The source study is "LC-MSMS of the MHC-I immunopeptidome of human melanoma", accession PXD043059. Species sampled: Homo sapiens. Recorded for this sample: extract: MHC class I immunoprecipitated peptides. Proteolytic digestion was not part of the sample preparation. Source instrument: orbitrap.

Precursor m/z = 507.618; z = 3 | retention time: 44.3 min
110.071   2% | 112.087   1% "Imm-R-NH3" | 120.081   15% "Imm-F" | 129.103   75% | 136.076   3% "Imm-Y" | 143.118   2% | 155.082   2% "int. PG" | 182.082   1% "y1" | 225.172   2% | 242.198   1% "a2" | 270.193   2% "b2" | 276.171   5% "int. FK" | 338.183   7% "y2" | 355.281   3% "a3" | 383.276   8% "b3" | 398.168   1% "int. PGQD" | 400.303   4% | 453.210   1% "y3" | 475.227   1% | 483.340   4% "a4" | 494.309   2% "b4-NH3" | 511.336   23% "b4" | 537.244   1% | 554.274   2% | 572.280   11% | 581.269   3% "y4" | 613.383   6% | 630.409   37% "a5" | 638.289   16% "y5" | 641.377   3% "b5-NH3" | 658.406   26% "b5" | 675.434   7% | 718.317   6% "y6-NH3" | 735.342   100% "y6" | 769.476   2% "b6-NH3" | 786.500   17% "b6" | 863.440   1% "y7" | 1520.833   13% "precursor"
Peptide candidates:
  RIIQFKPGQDRY 99%
Modifications: none
Chemical formula: C69H109N21O18
Monoisotopic mass: 1519.8259 Da
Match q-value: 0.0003
Protein match: Glucosamine-6-phosphate deaminase 2 (GNPDA2, Q8TDQ7)
Position in protein: 23-34
Taxon: Homo sapiens
Measured neutral mass: 1519.832 Da